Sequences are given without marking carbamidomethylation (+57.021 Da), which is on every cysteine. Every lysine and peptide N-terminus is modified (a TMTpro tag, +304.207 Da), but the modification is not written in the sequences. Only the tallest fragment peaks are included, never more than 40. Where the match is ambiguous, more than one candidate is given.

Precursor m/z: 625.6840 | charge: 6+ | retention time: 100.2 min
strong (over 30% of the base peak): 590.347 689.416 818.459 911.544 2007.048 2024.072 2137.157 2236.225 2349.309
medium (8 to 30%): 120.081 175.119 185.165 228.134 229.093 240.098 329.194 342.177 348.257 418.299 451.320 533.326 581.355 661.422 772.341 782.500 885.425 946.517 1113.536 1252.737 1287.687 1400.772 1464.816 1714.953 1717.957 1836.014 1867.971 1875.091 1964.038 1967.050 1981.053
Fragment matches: 2024.07: y18 | 2137.16: y19 | 590.35: b3 | 2236.23: y20 | 689.42: b4 | 911.54: y8 | 818.46: b5 | 2007.05: y18-NH3 | 2349.31: y21 | 946.52: b6 | 1464.82: y13 | 1252.74: y11 | 782.50: y7 | 533.33: b2 | 418.30: b1 | 661.42: a4 | 1287.69: b9 | 329.19: y3 | 1967.05: y17 | 581.36: y5-NH3 | 229.09: int NN | 342.18: int LNN | 1836.01: y16 | 228.13: int LN | 175.12: y1 | 1400.77: b10
Best hit: IDGVEQLNNILVIGMTNRPDLIDEALLRPGR
Confidence in the match: 99%
Modified residues: only the fixed ones
Formula: C157[13C]7H279N45[15N]2O50S
Theoretical neutral mass: 3748.0630 Da
Mass error: -0.7 ppm
Cleavages seen: 19 of 30
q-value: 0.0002
Measured neutral mass: 3748.060 Da

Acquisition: Sample origin: Rattus norvegicus. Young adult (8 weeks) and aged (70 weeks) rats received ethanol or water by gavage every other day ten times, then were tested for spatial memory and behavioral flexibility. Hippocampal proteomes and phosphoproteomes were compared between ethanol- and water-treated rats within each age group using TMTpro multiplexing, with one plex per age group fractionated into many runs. Protein digestion was performed with trypsin. Instrument used: Q Exactive HF.